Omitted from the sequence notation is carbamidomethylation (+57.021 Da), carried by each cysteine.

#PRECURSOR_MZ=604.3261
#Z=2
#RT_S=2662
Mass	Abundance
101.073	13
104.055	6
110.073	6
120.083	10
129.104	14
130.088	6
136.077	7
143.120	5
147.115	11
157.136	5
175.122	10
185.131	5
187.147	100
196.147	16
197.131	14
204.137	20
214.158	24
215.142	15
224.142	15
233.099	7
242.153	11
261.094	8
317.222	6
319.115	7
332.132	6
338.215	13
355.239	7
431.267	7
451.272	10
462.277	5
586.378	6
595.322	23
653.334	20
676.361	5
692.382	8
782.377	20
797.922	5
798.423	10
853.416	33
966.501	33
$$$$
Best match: QLLAESDIYR
Assignment confidence: 90%
Also possible: n/a
PTMs: none; Chemical formula: C53H86N14O18; Bonds covered: 6 of 9; Observed mass: 1206.638 Da
Fragment annotation:
175.12  y1
451.27  y3
653.33  y5
782.38  y6
853.42  y7
966.50  y8
242.15  b2
355.24  b3
224.14  b2-H2O
338.22  b3-NH3
101.07  a1
214.16  a2
595.32  parent-H2O++
157.14  int. LA-CO
185.13  int. LA
136.08  imm Y

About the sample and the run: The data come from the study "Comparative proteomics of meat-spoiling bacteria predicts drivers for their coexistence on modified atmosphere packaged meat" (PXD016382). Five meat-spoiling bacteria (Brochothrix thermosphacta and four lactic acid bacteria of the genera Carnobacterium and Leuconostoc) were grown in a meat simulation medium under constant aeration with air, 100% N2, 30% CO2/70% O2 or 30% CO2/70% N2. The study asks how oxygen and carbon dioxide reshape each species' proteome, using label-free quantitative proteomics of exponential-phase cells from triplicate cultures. The sample: material: bacterial cells; medium: meat simulation medium; time: exponential growth phase. Proteins were proteolysed with trypsin. MS instrument: Q Exactive HF-X | fragmentation: HCD.